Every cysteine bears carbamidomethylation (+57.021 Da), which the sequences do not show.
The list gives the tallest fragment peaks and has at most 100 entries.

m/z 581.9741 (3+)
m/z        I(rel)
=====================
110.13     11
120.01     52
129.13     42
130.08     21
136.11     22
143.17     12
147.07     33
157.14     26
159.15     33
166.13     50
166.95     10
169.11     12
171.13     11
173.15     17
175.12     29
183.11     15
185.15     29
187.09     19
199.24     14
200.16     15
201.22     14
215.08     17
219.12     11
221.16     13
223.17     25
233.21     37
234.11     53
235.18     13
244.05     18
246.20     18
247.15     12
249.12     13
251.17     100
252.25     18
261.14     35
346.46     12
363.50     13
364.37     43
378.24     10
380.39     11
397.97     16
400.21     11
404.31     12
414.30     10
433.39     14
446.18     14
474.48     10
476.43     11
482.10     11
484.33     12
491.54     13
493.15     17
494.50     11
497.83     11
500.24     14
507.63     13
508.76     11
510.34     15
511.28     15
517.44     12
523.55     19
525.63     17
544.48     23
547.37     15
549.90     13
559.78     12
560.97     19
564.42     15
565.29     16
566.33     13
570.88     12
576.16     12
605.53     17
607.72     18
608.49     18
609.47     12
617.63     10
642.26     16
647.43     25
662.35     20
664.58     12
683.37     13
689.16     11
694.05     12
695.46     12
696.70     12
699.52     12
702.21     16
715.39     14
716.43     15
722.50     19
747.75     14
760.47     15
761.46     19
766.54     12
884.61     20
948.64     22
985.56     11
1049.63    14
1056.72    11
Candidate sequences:
1. IHIFLATSTLHM(ox)ESK (very strong, 99%)
PTMs: oxidation on M12; Calculated mass: 1742.9025 Da; Error: -1.2 ppm; Share of listed intensity explained: 32%; Bonds covered: 11 of 14; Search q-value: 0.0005; Stretches of unproven order: I1-H2, S8-T9, M12-E13
Peak identities: 147.07 y1, 234.11 y2, 510.34 y4, 647.43 y5, 760.47 y6, 948.64 y8, 1049.63 y9, 525.63 y9^2, 560.97 y10^2, 617.63 y11^2, 747.75 y13^2, 251.17 b2, 364.37 b3, 511.28 b4, 695.46 b6, 129.13 y1-18, 233.21 b2-18, 223.17 a2, 110.13 immonium H, 120.01 immonium F

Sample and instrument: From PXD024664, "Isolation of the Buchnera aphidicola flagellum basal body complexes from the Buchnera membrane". Taxon: Buchnera aphidicola str. APS (Acyrthosiphon pisum). Tests a procedure to isolate flagellum basal body complexes from the membrane of the aphid endosymbiont Buchnera aphidicola. Samples were taken at five successive purification steps (lysate, pH 10, first spin, third spin, final pellet) and analysed by proteomics to follow the enrichment of flagellum-related proteins. Conditions of this sample: strain: APS (symbiont of Acyrthosiphon pisum); material: Buchnera cells isolated from pea aphids; host: Acyrthosiphon pisum line LSR1, 4th instar. Protein digestion was performed with trypsin. The measurements were made on Orbitrap Fusion. Low-resolution MS/MS; allow 0.5 m/z on fragment masses.